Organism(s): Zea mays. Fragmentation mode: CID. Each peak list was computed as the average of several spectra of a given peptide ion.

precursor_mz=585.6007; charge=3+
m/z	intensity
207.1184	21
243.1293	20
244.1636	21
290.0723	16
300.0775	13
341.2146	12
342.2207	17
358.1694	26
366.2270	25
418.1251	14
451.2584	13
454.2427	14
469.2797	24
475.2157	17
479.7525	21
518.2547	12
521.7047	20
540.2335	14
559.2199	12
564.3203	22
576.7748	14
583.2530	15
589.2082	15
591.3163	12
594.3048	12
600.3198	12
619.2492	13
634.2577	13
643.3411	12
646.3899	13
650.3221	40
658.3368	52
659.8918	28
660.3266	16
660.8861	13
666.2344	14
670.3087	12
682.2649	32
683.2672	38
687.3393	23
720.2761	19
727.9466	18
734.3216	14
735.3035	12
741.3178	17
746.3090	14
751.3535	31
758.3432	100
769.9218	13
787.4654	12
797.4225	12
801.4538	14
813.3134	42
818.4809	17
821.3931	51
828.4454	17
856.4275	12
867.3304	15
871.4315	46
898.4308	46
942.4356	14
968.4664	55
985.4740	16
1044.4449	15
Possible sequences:
* SFFDANMALC(+57.02)EQPPK (high)
Elemental formula: C77H115N19O24S2 | Theoretical neutral mass: 1753.7804 Da | Cleavages seen: 7 of 14 | Protein match: Glucose-1-phosphate adenylyltransferase large subunit 2, chloroplastic/amyloplastic (AGP2, P55234) | Protein's organism: Zea mays | Residues whose order the peaks leave open: S1-N6, C10-E11, P14-K15
Assignments: y6 = 758.34, y7 = 871.43, b7 = 813.31, b6 = 682.26, y4 = 469.28, y2 = 244.16, a2 = 207.12, y6-NH3 = 741.32, b8-NH3 = 867.33, y8 = 942.44, y4-H2O = 451.26, y3 = 341.21